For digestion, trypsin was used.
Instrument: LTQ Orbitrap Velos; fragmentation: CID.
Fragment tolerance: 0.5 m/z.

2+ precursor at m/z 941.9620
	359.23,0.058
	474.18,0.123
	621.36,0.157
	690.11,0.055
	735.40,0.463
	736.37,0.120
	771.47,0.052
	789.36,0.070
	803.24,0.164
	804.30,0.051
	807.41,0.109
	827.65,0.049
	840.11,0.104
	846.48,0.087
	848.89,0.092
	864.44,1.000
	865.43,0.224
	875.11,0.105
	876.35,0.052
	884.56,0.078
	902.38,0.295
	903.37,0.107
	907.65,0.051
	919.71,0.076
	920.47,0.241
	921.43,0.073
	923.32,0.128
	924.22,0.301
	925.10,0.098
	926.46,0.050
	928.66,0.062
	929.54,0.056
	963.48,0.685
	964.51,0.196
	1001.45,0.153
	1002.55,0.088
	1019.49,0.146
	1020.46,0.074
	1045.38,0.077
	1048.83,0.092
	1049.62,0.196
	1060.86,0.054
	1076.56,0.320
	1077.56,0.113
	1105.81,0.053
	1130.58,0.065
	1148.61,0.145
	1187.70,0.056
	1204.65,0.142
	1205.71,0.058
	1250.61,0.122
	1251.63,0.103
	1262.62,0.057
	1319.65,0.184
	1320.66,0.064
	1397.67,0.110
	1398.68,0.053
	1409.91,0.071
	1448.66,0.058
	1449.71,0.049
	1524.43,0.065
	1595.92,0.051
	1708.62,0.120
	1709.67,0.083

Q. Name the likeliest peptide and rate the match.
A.
  VSFTEDQLVENFDALR 99%

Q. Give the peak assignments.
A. 359.23 [y3], 474.18 [y4], 621.36 [y5], 735.40 [y6], 864.44 [y7], 963.48 [y8], 1076.56 [y9], 1204.65 [y10], 1319.65 [y11], 1448.66 [y12], 848.89 [y14^2+], 807.41 [b7], 920.47 [b8], 1019.49 [b9], 1148.61 [b10], 1262.62 [b11], 1595.92 [b14], 846.48 [y7-H2O], 1187.70 [y10-NH3], 840.11 [y14-H2O^2+], 789.36 [b7-H2O], 902.38 [b8-H2O], 1001.45 [b9-H2O], 1130.58 [b10-H2O], 736.37 [y6 iso1], 865.43 [y7 iso1], 903.37 [b8-H2O iso1], 921.43 [b8 iso1], 964.51 [y8 iso1], 1002.55 [b9-H2O iso1], 1020.46 [b9 iso1], 1077.56 [y9 iso1], 1205.71 [y10 iso1], 1320.66 [y11 iso1], 1449.71 [y12 iso1]

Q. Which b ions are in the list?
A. b7, b8, b9, b10, b11 and b14.

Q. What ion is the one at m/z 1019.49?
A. The peak at m/z 1019.49 belongs to b9, i.e. the first 9 residues (VSFTEDQLV), charge 1+.

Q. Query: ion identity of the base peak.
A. Ion: y7. m/z: 864.44. Corresponds to the last 7 residues (ENFDALR), charge 1+.

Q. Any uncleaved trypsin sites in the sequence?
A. Zero.